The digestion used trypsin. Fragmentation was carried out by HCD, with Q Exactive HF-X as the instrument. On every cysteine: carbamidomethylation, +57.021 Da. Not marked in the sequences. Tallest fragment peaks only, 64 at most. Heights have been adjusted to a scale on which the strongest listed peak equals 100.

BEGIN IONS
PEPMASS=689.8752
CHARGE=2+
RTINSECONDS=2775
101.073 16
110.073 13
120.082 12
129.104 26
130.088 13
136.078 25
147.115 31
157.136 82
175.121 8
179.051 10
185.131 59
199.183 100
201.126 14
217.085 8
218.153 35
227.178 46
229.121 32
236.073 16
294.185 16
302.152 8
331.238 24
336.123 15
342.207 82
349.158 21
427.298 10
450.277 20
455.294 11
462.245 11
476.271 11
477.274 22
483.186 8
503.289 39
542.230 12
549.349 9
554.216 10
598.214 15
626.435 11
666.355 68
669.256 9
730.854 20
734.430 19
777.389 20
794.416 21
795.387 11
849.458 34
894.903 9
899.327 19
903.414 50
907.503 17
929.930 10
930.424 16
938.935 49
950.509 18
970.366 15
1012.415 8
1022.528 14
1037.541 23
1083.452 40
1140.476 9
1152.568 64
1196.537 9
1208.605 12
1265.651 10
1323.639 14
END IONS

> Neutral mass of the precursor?
Applying (m/z − 1.00728) × 2 yields 1377.736 Da.

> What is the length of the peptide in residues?
13 residues long.

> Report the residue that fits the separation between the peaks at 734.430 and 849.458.
The distance between the peaks is 115.028, which fits the residue mass of asparagine (N) with deamidation, 115.027.

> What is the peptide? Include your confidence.
ILDSTN(deam)GQVGVFK
Confidence: 99%

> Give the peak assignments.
{"immonium Q": 101.073, "immonium F": 120.082, "y1-H2O": 129.104, "y1-NH3": 130.088, "y1": 147.115, "a2": 199.183, "b2": 227.178, "y2": 294.185, "b3": 342.207, "y4": 450.277, "y5": 549.349, "y7": 734.430, "y8": 849.458, "y9": 950.509, "y10": 1037.541, "y11": 1152.568, "y12": 1265.651}

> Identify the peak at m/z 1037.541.
For m/z 1037.541, the assignment is y10: the last 10 residues (STNGQVGVFK), charge 1+.